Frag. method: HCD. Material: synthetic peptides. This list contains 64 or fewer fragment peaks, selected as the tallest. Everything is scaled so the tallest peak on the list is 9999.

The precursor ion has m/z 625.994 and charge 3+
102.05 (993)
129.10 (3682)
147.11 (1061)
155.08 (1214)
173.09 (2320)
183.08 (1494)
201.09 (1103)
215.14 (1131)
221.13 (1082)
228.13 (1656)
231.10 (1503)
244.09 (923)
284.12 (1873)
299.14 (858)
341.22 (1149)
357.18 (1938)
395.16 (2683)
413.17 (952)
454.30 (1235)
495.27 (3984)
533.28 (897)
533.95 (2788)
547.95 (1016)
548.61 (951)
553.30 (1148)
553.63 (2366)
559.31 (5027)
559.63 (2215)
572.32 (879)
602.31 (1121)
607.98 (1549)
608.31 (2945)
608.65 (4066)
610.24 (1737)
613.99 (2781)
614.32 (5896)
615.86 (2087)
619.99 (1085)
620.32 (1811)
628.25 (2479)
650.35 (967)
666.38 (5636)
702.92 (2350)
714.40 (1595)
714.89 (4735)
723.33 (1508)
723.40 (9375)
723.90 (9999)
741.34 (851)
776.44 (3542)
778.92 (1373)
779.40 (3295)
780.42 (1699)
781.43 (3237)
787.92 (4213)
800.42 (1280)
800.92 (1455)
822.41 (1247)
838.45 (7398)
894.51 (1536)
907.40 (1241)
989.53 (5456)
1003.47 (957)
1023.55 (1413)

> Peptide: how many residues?
A total of 16 residues.

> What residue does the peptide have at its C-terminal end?
K, lysine.

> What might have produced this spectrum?
  EATENTIKPLEQFVEK (very high)

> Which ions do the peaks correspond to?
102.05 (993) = a1
129.10 (3682) = y1-H2O
147.11 (1061) = y1
155.08 (1214) = ?
173.09 (2320) = a2
183.08 (1494) = b2-H2O
201.09 (1103) = b2
215.14 (1131) = TI internal
221.13 (1082) = ?
228.13 (1656) = ?
231.10 (1503) = TE internal
244.09 (923) = EN internal
284.12 (1873) = b3-H2O
299.14 (858) = ?
341.22 (1149) = ?
357.18 (1938) = ?
395.16 (2683) = ?
413.17 (952) = b4-H2O
454.30 (1235) = ?
495.27 (3984) = y8²⁺
533.28 (897) = ?
533.95 (2788) = ?
547.95 (1016) = ?
548.61 (951) = ?
553.30 (1148) = ?
553.63 (2366) = ?
559.31 (5027) = y9²⁺
559.63 (2215) = ?
572.32 (879) = ?
602.31 (1121) = ?
607.98 (1549) = ?
608.31 (2945) = ?
608.65 (4066) = ?
610.24 (1737) = ?
613.99 (2781) = ?
614.32 (5896) = ?
615.86 (2087) = y10²⁺
619.99 (1085) = p-H2O³⁺
620.32 (1811) = p-NH3³⁺
628.25 (2479) = b6-H2O
650.35 (967) = y5
666.38 (5636) = y11²⁺
702.92 (2350) = ?
714.40 (1595) = y12-H2O²⁺
714.89 (4735) = y12-NH3²⁺
723.33 (1508) = ?
723.40 (9375) = y12²⁺
723.90 (9999) = y12²⁺ 13C
741.34 (851) = b7-H2O
776.44 (3542) = ?
778.92 (1373) = y13-H2O²⁺
779.40 (3295) = ?
780.42 (1699) = ?
781.43 (3237) = ?
787.92 (4213) = y13²⁺
800.42 (1280) = ?
800.92 (1455) = ?
822.41 (1247) = ?
838.45 (7398) = y14²⁺
894.51 (1536) = ?
907.40 (1241) = ?
989.53 (5456) = y8
1003.47 (957) = ?
1023.55 (1413) = ?